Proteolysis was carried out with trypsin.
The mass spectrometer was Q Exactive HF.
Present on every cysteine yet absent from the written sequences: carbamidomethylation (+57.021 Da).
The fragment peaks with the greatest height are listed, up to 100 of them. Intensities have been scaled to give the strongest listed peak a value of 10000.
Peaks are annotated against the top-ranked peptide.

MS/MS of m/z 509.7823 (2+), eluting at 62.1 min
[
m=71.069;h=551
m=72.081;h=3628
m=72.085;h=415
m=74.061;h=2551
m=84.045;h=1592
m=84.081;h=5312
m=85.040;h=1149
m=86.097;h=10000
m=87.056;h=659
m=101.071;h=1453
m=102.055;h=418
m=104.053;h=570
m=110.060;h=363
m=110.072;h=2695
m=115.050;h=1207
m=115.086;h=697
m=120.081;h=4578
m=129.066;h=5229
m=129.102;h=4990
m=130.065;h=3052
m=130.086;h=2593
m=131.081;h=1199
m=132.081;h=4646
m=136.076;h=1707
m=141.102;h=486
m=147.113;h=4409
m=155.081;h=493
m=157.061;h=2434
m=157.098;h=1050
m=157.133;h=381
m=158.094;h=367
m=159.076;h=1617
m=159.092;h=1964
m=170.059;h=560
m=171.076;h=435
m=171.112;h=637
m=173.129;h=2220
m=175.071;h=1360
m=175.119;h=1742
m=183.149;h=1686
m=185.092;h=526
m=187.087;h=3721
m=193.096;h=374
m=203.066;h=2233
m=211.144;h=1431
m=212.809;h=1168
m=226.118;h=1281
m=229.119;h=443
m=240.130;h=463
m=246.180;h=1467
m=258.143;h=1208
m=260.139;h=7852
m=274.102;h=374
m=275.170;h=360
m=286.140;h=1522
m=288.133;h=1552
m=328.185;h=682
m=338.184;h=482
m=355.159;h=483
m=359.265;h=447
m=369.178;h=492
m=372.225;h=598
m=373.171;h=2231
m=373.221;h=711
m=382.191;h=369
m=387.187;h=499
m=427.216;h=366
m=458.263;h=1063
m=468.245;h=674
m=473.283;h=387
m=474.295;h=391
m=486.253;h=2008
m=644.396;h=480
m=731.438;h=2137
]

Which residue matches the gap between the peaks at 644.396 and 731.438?
Peak-to-peak difference 87.042; matches serine (S), residue mass 87.032.

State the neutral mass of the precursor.
Using (m/z − 1.00728) × 2, the mass is 1017.550 Da.

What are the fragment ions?
86.097 = immonium L/I, 260.139 = a2, 84.081 = immonium K-NH3, 129.102 = y1-H2O, 147.113 = y1, 72.081 = immonium V, 130.086 = y1-NH3, 74.061 = a1, 373.171 = internal SAVD, 731.438 = y7, 159.092 = immonium W, 288.133 = b2, 286.140 = internal AVD, 246.180 = y2, 258.143 = internal SAV, 328.185 = internal VDL, 644.396 = y6, 359.265 = y3, 474.295 = y4

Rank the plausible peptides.
1) TWSAVDLVK: 0.99

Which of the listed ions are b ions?
b2.